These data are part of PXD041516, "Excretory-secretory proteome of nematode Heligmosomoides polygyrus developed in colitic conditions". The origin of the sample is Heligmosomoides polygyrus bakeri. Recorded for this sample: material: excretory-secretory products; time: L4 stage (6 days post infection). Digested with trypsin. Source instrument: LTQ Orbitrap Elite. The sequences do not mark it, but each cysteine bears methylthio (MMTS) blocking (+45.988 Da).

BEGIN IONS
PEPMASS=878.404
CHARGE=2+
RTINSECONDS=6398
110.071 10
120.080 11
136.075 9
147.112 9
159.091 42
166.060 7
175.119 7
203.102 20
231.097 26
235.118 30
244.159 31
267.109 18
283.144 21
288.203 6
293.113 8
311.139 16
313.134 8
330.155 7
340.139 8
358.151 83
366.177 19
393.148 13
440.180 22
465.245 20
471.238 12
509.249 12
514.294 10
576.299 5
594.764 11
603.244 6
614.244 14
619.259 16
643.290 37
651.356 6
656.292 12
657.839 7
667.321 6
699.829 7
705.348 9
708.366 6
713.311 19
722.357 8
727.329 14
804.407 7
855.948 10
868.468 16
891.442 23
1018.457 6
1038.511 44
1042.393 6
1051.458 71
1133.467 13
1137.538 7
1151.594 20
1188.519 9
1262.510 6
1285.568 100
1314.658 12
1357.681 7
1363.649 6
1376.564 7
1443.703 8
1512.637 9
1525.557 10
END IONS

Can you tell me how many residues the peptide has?
15 residues in total.

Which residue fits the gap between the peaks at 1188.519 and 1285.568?
The distance between the peaks is 97.049, which fits the residue mass of proline (P), 97.053.

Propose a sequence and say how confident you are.
GNWIPHPSTFPECPK
ID confidence: 0.99
Runners-up: -

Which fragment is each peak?
y1 (147.112); y5 (619.259); y9 (1051.458); y10 (1188.519); y10++ (594.764); y11 (1285.568); y11++ (643.290); y12++ (699.829); b3 (358.151); b4 (471.238); b6 (705.348); b10 (1137.538); b12 (1363.649); b13 (1512.637); b3-H2O (340.139); a3 (330.155); internal PH (235.118); internal PHPSTF (667.321); Imm-H (110.071); Imm-F (120.080); Imm-W (159.091)

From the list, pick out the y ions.
y1, y5, y9, y10, y11 and y12.

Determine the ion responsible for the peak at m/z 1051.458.
The peak at m/z 1051.458 is assigned to y9, which represents the last 9 residues (PSTFPECPK), charge 1+.

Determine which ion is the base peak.
The identity of the m/z 1285.568 peak is y11: the last 11 residues (PHPSTFPECPK), charge 1+.